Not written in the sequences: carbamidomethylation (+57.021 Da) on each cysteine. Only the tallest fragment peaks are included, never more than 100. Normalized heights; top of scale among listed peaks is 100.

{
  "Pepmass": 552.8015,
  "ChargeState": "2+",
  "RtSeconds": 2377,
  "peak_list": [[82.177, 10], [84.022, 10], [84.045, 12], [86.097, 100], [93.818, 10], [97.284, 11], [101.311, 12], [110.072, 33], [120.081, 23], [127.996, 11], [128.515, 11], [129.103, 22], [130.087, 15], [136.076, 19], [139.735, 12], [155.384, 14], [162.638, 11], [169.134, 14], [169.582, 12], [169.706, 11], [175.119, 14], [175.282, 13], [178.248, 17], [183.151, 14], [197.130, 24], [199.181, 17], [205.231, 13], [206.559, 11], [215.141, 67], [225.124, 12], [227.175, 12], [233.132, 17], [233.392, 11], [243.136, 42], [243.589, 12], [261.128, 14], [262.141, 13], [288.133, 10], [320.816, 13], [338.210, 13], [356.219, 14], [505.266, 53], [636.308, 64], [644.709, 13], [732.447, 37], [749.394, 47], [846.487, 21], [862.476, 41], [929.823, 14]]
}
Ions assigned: 84.045 [imm E-H2O], 86.097 [imm L/I], 129.103 [y1-H2O], 130.087 [y1-NH3], 199.181 [internal LL-CO], 215.141 [a2], 225.124 [b2-H2O], 227.175 [internal LL], 243.136 [b2], 262.141 [y2], 338.210 [b3-H2O], 356.219 [b3], 505.266 [y5], 636.308 [y6], 749.394 [y7], 862.476 [y8]
Top candidate: ELLLMSGVDK
Probability: 0.99
Mods: none
Calculated mass: 1103.5896 Da
Precursor mass error: -1.1 ppm
Bonds covered: 5 of 9

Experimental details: The biological material was derived from Prevotella intermedia ATCC 25611 = DSM 20706. Conditions of this sample: strain: ATCC 25611. The proteins had been digested by trypsin. Note that the instrument was Orbitrap Fusion Lumos.